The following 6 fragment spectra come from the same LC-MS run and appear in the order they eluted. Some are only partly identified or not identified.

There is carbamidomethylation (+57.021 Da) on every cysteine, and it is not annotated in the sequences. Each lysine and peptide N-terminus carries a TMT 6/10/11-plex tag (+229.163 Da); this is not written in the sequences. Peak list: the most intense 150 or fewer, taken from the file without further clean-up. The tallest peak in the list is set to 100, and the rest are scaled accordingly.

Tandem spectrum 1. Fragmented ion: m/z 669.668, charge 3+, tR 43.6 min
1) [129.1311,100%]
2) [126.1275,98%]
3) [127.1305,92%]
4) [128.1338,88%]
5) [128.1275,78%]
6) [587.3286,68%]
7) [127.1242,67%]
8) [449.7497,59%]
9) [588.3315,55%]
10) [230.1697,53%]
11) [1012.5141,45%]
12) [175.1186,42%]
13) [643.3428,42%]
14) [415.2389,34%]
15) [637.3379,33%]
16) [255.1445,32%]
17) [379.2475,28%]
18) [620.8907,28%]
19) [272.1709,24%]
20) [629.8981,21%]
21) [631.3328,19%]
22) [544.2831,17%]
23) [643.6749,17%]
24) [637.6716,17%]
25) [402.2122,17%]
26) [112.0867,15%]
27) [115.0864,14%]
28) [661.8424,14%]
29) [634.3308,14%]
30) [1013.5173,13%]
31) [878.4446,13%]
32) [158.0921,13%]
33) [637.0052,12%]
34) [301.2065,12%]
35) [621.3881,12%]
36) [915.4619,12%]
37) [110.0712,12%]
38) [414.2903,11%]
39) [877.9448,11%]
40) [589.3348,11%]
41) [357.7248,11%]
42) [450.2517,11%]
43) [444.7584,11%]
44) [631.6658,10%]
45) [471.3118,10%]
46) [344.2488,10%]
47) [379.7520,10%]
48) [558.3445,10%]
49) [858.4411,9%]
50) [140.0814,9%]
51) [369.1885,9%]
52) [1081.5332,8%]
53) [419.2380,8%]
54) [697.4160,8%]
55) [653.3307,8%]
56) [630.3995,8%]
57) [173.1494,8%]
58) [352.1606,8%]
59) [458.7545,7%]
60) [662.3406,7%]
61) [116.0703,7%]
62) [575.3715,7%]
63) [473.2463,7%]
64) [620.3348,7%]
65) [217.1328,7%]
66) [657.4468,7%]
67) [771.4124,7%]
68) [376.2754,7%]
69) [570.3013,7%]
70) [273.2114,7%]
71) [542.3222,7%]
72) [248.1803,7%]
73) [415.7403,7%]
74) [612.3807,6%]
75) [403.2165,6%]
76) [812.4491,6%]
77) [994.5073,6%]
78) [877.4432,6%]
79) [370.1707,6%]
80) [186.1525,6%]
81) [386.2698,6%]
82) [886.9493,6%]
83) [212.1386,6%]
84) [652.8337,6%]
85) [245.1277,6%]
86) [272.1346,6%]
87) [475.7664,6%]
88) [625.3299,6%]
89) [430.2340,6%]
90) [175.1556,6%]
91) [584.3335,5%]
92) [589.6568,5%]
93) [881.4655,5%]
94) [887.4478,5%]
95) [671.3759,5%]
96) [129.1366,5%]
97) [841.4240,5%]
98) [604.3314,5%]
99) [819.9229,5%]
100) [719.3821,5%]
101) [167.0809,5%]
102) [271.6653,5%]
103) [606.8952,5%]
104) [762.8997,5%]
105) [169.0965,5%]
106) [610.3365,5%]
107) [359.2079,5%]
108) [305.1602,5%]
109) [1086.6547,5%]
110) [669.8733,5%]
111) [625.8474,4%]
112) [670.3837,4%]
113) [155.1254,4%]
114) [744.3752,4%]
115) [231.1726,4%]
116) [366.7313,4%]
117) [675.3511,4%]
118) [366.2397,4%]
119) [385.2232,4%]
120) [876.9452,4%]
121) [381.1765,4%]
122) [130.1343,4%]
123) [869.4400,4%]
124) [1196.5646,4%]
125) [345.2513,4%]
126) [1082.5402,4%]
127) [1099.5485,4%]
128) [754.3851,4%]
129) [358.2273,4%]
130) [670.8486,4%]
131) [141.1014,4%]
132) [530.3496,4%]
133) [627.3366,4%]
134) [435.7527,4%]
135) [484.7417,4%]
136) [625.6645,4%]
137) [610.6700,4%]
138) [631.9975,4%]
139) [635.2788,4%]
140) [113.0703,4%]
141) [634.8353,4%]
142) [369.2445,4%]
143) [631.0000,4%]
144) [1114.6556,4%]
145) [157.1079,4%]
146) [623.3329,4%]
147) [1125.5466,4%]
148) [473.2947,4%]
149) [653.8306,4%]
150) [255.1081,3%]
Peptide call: ALGSRNS(+79.97)PGSQVASNPR, probability 0.99
Calculated mass: 2005.9898 Da
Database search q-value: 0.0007
Protein's organism: Homo sapiens
Peak assignments: 175.1186 -> y1+, 272.1709 -> y2+, 473.2463 -> y4+, 544.2831 -> y5+, 771.4124 -> y7+, 858.4411 -> y8+, 915.4619 -> y9+, 1012.5141 -> y10+, 301.2065 -> b1+, 414.2903 -> b2+, 471.3118 -> b3+, 558.3445 -> b4+, 357.7248 -> b5++, 157.1079 -> y1-H2O+, 158.0921 -> y1-NH3+, 255.1445 -> y2-NH3+, 369.1885 -> y3-NH3+, 754.3851 -> y7-NH3+, 994.5073 -> y10-H2O+, 1081.5332 -> y11-H3PO4+, 697.4160 -> b5-NH3+, 273.2114 -> a1+, 530.3496 -> a4+, 637.0052 -> precursor-H3PO4+++, 370.1707 -> int PGSQ, 112.0867 -> imm. R-NH3, 230.1697 -> cleaved tag, 126.1275 -> reporter, 127.1242 -> reporter, 127.1305 -> reporter, 128.1275 -> reporter, 128.1338 -> reporter, 129.1311 -> reporter, 129.1366 -> reporter, 130.1343 -> reporter, 231.1726 -> cleaved tag isotope, 358.2273 -> b5++ isotope, 1013.5173 -> y10+ isotope, 1082.5402 -> y11-H3PO4+ isotope

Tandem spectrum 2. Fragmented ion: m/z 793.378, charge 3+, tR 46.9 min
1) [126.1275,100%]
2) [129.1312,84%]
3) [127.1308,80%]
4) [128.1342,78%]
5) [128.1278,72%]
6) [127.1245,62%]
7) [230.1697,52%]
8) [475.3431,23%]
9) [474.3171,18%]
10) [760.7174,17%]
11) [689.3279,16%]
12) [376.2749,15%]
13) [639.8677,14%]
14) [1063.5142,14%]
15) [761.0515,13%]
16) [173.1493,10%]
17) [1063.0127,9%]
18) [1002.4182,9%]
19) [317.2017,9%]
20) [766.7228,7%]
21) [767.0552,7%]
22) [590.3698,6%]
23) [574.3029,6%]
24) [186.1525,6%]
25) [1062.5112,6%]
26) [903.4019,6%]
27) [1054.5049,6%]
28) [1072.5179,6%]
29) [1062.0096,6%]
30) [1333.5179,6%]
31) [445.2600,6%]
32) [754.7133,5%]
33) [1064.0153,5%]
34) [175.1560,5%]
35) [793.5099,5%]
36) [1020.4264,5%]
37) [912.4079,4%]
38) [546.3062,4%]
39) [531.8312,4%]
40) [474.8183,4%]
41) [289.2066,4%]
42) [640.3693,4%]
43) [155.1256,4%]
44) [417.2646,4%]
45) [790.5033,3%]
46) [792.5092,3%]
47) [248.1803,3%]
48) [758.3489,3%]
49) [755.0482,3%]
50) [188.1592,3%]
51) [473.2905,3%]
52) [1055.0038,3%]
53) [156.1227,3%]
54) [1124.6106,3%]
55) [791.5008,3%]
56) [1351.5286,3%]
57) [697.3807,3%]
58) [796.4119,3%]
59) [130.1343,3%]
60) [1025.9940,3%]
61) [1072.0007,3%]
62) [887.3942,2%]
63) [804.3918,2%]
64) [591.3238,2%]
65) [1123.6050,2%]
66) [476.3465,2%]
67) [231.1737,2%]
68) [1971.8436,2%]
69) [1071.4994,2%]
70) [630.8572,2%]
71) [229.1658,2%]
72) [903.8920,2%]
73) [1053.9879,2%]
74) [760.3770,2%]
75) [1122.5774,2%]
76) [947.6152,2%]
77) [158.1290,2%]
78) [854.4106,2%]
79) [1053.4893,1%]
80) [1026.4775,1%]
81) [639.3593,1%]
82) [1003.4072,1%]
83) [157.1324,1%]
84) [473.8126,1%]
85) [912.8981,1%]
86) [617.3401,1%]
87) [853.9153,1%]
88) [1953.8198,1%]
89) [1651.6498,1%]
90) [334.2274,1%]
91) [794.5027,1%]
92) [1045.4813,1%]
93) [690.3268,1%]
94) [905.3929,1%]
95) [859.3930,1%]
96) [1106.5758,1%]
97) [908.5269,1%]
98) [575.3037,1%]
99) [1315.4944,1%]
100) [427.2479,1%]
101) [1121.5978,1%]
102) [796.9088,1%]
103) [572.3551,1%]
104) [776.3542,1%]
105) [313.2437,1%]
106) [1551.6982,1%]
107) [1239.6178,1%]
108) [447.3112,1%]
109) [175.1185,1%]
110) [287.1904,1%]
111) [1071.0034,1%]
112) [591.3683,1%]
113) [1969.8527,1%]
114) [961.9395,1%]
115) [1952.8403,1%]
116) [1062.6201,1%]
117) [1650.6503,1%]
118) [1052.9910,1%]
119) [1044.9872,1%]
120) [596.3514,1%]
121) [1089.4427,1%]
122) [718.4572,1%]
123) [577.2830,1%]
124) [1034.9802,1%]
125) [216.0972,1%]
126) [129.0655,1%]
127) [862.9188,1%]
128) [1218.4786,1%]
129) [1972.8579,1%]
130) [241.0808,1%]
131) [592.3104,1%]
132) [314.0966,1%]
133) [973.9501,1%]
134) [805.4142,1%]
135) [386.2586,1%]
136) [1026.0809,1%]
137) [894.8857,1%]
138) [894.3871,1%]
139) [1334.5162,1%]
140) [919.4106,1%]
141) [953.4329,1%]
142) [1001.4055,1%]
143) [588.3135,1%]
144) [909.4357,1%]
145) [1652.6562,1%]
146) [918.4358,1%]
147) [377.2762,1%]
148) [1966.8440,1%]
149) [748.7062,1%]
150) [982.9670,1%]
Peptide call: SQEDS(+79.97)EDSEDKDVK, probability 0.55; SQEDSEDS(+79.97)EDKDVK, probability 0.40
Protein's organism: Homo sapiens
Peak assignments, taking the likeliest candidate: 376.2749 -> y1+, 475.3431 -> y2+, 590.3698 -> y3+, 474.3171 -> y4++, 531.8312 -> y5++, 596.3514 -> y6++, 639.8677 -> y7++, 697.3807 -> y8++, 317.2017 -> b1+, 445.2600 -> b2+, 574.3029 -> b3+, 689.3279 -> b4+, 572.3551 -> y3-H2O+, 630.8572 -> y7-H2O++, 796.4119 -> y10-H3PO4++, 427.2479 -> b2-H2O+, 758.3489 -> b5-H3PO4+, 887.3942 -> b6-H3PO4+, 1002.4182 -> b7-H3PO4+, 1089.4427 -> b8-H3PO4+, 1333.5179 -> b10-H3PO4+, 903.4019 -> b12-H3PO4++, 289.2066 -> a1+, 417.2646 -> a2+, 546.3062 -> a3+, 760.7174 -> precursor-H3PO4+++, 473.2905 -> int DK, 588.3135 -> int DKD, 230.1697 -> cleaved tag, 126.1275 -> reporter, 127.1245 -> reporter, 127.1308 -> reporter, 128.1278 -> reporter, 128.1342 -> reporter, 129.1312 -> reporter, 130.1343 -> reporter, 231.1737 -> cleaved tag isotope, 377.2762 -> y1+ isotope, 474.8183 -> y4++ isotope, 476.3465 -> y2+ isotope, 575.3037 -> b3+ isotope, 591.3683 -> y3+ isotope, 640.3693 -> y7++ isotope, 690.3268 -> b4+ isotope, 761.0515 -> precursor-H3PO4+++ isotope, 796.9088 -> y10-H3PO4++ isotope, 1334.5162 -> b10-H3PO4+ isotope

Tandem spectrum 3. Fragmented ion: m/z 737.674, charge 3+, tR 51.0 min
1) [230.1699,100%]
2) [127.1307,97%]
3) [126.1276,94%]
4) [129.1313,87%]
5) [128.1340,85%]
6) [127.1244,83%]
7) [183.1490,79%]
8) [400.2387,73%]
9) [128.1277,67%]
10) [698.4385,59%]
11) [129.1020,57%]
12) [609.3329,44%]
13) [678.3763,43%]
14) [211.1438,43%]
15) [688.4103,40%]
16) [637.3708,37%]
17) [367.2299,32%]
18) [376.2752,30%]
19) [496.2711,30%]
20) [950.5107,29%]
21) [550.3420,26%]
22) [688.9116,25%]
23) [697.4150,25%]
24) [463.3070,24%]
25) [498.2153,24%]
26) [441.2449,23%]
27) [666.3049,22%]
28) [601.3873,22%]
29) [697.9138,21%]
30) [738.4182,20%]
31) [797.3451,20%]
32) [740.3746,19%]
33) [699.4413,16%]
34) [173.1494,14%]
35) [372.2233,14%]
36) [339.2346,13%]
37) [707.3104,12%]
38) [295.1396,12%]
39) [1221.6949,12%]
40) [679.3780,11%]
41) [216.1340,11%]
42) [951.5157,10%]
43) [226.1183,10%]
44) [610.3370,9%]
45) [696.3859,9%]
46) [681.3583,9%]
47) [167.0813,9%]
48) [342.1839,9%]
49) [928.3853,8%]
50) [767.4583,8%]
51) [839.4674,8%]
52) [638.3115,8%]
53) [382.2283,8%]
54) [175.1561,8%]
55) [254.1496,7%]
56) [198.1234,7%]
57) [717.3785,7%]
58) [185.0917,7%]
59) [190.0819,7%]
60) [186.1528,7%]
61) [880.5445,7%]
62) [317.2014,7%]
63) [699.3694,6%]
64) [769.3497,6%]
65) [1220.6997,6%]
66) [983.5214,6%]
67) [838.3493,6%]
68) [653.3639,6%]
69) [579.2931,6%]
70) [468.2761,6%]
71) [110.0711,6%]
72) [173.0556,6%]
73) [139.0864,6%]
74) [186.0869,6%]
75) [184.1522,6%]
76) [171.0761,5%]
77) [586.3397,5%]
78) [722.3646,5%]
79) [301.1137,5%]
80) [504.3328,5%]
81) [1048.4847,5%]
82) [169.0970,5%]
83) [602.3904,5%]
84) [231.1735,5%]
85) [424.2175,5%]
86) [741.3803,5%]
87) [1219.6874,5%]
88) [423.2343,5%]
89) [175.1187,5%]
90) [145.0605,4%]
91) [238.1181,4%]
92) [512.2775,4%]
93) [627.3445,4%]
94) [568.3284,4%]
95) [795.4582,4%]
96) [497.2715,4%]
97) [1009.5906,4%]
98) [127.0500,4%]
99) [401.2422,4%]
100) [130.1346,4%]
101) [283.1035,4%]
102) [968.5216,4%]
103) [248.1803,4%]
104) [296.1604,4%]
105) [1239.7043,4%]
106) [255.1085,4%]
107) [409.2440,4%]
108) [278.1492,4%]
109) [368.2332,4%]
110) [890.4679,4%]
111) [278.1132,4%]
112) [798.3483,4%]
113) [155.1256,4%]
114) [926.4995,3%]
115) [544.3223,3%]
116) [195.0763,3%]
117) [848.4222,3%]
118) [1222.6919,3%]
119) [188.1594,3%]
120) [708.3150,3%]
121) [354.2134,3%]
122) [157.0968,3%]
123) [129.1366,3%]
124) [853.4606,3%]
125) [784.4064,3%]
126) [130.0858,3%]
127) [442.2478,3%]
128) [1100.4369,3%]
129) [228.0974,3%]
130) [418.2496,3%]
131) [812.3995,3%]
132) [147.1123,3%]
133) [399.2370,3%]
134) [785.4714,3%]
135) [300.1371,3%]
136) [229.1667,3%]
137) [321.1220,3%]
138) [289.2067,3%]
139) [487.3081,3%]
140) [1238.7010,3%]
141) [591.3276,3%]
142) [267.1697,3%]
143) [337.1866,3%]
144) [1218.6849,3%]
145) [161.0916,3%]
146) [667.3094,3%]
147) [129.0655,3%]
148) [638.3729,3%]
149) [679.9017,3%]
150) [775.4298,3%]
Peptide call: ST(+79.97)PAMMN(+0.98)GQGSTTSSSK, probability 0.90
Calculated mass: 2210.0002 Da
Protein's organism: Homo sapiens
Peak assignments: 376.2752 -> y1+, 463.3070 -> y2+, 550.3420 -> y3+, 637.3708 -> y4+, 839.4674 -> y6+, 926.4995 -> y7+, 983.5214 -> y8+, 317.2014 -> b1+, 498.2153 -> b2+, 666.3049 -> b4+, 797.3451 -> b5+, 928.3853 -> b6+, 1100.4369 -> b8+, 400.2387 -> b2-H3PO4+, 568.3284 -> b4-H3PO4+, 699.3694 -> b5-H3PO4+, 289.2067 -> a1+, 638.3115 -> a4+, 769.3497 -> a5+, 300.1371 -> int PAM, 301.1137 -> int N(+0.98)GQ, 230.1699 -> cleaved tag, 126.1276 -> reporter, 127.1244 -> reporter, 127.1307 -> reporter, 128.1277 -> reporter, 128.1340 -> reporter, 129.1313 -> reporter, 129.1366 -> reporter, 130.1346 -> reporter, 231.1735 -> cleaved tag isotope, 401.2422 -> b2-H3PO4+ isotope, 638.3729 -> y4+ isotope, 667.3094 -> b4+ isotope, 798.3483 -> b5+ isotope

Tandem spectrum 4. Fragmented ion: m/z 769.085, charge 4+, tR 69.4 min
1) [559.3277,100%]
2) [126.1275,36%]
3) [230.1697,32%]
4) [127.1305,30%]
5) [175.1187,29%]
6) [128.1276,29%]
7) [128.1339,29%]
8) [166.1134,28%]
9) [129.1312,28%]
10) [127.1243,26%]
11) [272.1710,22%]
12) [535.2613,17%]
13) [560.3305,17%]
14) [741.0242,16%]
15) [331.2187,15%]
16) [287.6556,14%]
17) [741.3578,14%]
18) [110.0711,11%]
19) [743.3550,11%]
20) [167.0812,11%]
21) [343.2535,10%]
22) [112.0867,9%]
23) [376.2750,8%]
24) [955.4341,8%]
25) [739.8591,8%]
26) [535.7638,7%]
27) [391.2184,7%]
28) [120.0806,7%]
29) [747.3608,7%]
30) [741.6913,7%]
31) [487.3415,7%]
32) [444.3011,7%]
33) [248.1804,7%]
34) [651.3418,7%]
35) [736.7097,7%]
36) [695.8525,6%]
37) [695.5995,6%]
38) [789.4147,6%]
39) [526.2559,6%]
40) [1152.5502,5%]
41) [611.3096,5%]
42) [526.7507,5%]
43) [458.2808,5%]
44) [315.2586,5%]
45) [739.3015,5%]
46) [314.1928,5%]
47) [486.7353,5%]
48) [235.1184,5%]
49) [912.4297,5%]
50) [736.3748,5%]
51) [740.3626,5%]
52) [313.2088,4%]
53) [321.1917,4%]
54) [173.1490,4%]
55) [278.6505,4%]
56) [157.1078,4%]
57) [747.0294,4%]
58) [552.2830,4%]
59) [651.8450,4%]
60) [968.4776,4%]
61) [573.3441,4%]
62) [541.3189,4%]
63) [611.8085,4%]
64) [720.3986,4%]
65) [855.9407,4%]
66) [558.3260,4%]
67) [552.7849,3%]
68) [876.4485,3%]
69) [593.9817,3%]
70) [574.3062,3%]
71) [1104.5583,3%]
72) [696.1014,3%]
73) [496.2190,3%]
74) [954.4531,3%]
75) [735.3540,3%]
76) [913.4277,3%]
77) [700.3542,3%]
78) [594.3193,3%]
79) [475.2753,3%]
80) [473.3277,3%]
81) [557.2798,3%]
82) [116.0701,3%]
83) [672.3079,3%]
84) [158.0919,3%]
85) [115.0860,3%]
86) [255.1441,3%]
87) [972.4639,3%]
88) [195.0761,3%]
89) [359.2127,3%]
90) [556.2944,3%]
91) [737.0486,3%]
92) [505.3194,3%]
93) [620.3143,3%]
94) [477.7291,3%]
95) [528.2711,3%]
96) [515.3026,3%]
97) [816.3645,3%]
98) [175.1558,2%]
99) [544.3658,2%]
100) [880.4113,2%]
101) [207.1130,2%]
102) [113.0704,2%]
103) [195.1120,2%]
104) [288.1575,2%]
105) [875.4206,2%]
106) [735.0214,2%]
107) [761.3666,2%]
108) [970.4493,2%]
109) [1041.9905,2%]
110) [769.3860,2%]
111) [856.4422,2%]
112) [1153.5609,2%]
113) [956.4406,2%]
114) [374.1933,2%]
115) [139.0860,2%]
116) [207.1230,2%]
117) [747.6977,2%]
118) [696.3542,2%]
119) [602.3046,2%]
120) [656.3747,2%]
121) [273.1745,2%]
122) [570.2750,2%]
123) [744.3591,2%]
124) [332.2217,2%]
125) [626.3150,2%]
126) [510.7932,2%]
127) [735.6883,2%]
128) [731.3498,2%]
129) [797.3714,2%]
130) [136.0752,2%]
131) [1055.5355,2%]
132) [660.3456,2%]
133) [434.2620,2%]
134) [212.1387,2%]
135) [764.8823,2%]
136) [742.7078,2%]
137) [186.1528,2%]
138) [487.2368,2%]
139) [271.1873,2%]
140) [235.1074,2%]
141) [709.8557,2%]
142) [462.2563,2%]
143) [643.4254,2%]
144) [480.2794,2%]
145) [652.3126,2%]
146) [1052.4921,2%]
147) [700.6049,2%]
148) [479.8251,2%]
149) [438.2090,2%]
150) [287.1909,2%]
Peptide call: LTDPHRAPS(+79.97)DTGS(+79.97)LS(+79.97)PPWDQDRR, probability 0.60; LTDPHRAPS(+79.97)DT(+79.97)GSLS(+79.97)PPWDQDRR, probability 0.30
Protein's organism: Homo sapiens
Peak assignments, taking the likeliest candidate: 175.1187 -> y1+, 331.2187 -> y2+, 166.1134 -> y2++, 574.3062 -> y4+, 287.6556 -> y4++, 438.2090 -> y6++, 972.4639 -> y7+, 486.7353 -> y7++, 535.2613 -> y8++, 343.2535 -> b1+, 444.3011 -> b2+, 559.3277 -> b3+, 656.3747 -> b4+, 475.2753 -> b6++, 510.7932 -> b7++, 157.1078 -> y1-H2O+, 158.0919 -> y1-NH3+, 313.2088 -> y2-H2O+, 314.1928 -> y2-NH3+, 556.2944 -> y4-H2O+, 557.2798 -> y4-NH3+, 278.6505 -> y4-H2O++, 672.3079 -> y5-NH3+, 954.4531 -> y7-H2O+, 955.4341 -> y7-NH3+, 477.7291 -> y7-H2O++, 1052.4921 -> y8-NH3+, 526.2559 -> y8-H2O++, 526.7507 -> y8-NH3++, 626.3150 -> y10-H3PO4++, 541.3189 -> b3-H2O+, 651.3418 -> b10-H3PO4++, 315.2586 -> a1+, 195.1120 -> int PP, 207.1230 -> int PH-CO, 235.1184 -> int PH, 391.2184 -> int PHR, 462.2563 -> int PHRA, 496.2190 -> int PPWD, 739.3015 -> int PPWDQD, 110.0711 -> imm. H, 112.0867 -> imm. R-NH3, 230.1697 -> cleaved tag, 126.1275 -> reporter, 127.1243 -> reporter, 127.1305 -> reporter, 128.1276 -> reporter, 128.1339 -> reporter, 129.1312 -> reporter, 288.1575 -> y4++ isotope, 332.2217 -> y2+ isotope, 487.2368 -> y7++ isotope, 535.7638 -> y8++ isotope, 560.3305 -> b3+ isotope, 651.8450 -> b10-H3PO4++ isotope, 956.4406 -> y7-NH3+ isotope

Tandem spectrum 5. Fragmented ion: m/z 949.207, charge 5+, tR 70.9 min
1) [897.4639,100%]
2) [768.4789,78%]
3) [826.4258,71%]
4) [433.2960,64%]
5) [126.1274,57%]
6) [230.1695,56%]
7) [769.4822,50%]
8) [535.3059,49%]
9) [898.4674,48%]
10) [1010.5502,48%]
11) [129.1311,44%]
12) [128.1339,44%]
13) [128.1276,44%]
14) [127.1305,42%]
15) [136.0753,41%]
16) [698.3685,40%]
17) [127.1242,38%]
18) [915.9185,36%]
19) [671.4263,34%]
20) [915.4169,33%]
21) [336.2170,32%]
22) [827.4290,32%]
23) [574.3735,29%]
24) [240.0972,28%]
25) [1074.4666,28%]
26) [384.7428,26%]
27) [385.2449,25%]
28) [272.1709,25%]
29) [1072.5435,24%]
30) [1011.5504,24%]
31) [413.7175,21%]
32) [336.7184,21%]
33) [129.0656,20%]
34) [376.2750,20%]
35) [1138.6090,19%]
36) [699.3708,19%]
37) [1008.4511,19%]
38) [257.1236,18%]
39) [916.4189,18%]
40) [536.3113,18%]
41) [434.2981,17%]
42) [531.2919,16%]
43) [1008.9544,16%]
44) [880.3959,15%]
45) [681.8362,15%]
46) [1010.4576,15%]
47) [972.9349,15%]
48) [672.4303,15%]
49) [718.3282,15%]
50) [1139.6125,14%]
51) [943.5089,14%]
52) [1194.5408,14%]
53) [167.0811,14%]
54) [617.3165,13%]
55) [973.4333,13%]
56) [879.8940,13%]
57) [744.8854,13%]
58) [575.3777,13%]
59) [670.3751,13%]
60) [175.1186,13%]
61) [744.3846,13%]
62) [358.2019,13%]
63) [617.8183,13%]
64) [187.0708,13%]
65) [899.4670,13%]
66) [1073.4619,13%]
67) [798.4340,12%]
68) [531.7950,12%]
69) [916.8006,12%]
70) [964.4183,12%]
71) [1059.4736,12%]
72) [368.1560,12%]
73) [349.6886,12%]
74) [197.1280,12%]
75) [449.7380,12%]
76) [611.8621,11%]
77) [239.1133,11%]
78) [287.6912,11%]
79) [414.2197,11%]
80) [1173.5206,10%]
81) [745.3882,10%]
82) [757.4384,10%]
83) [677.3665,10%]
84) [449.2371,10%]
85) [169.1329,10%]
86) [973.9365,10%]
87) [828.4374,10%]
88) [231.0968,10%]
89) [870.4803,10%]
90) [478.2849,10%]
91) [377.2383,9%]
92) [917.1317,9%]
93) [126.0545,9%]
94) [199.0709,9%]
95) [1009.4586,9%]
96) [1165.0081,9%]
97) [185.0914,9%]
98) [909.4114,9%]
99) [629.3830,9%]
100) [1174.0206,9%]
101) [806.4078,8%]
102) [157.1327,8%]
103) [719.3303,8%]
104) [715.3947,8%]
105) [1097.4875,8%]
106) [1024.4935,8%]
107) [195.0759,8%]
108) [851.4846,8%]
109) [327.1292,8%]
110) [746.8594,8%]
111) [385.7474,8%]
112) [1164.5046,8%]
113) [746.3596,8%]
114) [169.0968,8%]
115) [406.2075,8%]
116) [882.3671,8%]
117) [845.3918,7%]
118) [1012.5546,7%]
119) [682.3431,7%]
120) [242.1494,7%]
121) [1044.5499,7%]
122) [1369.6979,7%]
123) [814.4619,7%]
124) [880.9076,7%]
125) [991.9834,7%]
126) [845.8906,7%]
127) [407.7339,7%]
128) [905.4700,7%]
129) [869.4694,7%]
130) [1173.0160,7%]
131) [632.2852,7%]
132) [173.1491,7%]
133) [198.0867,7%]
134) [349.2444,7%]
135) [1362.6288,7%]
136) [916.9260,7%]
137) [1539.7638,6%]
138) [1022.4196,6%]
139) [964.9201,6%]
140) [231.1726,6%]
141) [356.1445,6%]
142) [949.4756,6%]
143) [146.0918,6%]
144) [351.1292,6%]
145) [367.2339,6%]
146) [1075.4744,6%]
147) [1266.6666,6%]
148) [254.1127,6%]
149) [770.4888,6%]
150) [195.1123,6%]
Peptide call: FTGYQAIQQQSSSETEGEGGNTADAS(+79.97)S(+79.97)EEEGDRVEEDGK as its M+1 isotope, probability 0.35; FTGYQAIQQQS(+79.97)SSETEGEGGNTADASS(+79.97)EEEGDRVEEDGK as its M+1 isotope, probability 0.10; FTGYQAIQQQSS(+79.97)SETEGEGGNTADASS(+79.97)EEEGDRVEEDGK as its M+1 isotope, probability 0.10; FTGYQAIQQQSSS(+79.97)ETEGEGGNTADASS(+79.97)EEEGDRVEEDGK as its M+1 isotope, probability 0.10; anything else, probability 0.35
Peak assignments, taking the likeliest candidate: 376.2750 -> y1+, 433.2960 -> y2+, 677.3665 -> y4+, 806.4078 -> y5+, 905.4700 -> y6+, 531.2919 -> y7++, 617.3165 -> y9++, 681.8362 -> y10++, 746.3596 -> y11++, 377.2383 -> b1+, 478.2849 -> b2+, 535.3059 -> b3+, 698.3685 -> b4+, 826.4258 -> b5+, 897.4639 -> b6+, 1010.5502 -> b7+, 1138.6090 -> b8+, 1266.6666 -> b9+, 1044.5499 -> y7-NH3+, 845.3918 -> y13-H3PO4++, 349.2444 -> a1+, 670.3751 -> a4+, 798.4340 -> a5+, 869.4694 -> a6+, 136.0753 -> imm. Y, 230.1695 -> cleaved tag, 126.1274 -> reporter, 127.1242 -> reporter, 127.1305 -> reporter, 128.1276 -> reporter, 128.1339 -> reporter, 129.1311 -> reporter, 231.1726 -> cleaved tag isotope, 434.2981 -> y2+ isotope, 531.7950 -> y7++ isotope, 536.3113 -> b3+ isotope, 617.8183 -> y9++ isotope, 682.3431 -> y10++ isotope, 699.3708 -> b4+ isotope, 746.8594 -> y11++ isotope, 827.4290 -> b5+ isotope, 828.4374 -> b5+ 2nd isotope, 845.8906 -> y13-H3PO4++ isotope, 870.4803 -> a6+ isotope, 898.4674 -> b6+ isotope, 899.4670 -> b6+ 2nd isotope, 1011.5504 -> b7+ isotope, 1012.5546 -> b7+ 2nd isotope, 1139.6125 -> b8+ isotope

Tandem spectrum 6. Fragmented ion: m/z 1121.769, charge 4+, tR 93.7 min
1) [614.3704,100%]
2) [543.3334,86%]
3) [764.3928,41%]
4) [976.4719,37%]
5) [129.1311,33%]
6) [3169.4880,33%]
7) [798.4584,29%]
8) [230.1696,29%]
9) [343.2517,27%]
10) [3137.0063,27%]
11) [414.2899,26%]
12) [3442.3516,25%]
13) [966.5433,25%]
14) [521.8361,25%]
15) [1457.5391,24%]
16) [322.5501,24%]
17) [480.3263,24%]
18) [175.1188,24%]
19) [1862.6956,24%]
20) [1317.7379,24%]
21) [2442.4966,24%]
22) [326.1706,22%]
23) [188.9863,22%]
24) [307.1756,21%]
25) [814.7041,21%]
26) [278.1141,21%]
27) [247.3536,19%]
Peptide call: no confident match

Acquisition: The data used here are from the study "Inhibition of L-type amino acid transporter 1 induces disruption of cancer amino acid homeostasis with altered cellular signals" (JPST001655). organism=Homo sapiens. The sample: material: biliary tract cancer cells; strain: KKU-100; time: 15 min; extract: Fe(III)-IMAC phosphopeptide enrichment. Enzyme used for proteolysis: trypsin. The experiment used Q Exactive as its mass spectrometer.